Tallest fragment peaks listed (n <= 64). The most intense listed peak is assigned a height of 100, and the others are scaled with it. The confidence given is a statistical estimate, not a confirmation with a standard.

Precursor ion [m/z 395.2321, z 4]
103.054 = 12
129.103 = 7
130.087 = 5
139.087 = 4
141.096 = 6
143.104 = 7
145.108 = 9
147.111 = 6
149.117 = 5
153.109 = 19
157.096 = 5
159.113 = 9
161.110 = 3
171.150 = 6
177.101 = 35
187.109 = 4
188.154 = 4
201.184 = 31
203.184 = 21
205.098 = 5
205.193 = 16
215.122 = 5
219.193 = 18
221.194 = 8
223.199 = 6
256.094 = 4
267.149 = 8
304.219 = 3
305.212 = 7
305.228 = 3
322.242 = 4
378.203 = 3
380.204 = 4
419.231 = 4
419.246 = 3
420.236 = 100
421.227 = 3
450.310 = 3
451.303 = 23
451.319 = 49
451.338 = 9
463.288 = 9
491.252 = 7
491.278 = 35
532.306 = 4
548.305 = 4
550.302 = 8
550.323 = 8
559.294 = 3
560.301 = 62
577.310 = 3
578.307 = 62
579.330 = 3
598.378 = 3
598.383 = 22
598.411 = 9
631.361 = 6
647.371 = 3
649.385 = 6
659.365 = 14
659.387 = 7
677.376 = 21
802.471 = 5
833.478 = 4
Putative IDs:
- (itraq8)-DASVVGFFK(itraq8) (99%)
Monoisotopic mass: 1576.9075 Da; Precursor error: -5.2 ppm; Intensity explained: 58%; Cleavages seen: 8 of 8; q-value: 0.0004; From protein: Protein disulfide-isomerase (PDIA3, A0ABI8ACP4); Protein positions: 153-161; Precursor neutral mass: 1576.899 Da
Peak assignments: 451.319 [y1], 598.383 [y2], 802.471 [y4], 420.236 [b1], 491.278 [b2], 578.307 [b3], 677.376 [b4], 833.478 [b6], 560.301 [b3-H2O], 659.365 [b4-H2O], 463.288 [a2], 550.323 [a3], 649.385 [a4], 129.103 [VG-CO internal], 157.096 [VG internal], 177.101 [GF-CO internal], 205.098 [GF internal], 305.212 [cleaved tag]

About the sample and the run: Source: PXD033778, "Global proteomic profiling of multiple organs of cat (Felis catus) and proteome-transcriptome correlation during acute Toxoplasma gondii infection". The sample was taken from Felis catus. Sample conditions: time: 7 days post-infection. Proteins were cut into peptides with trypsin. What were the spectra measured on? TripleTOF 5600.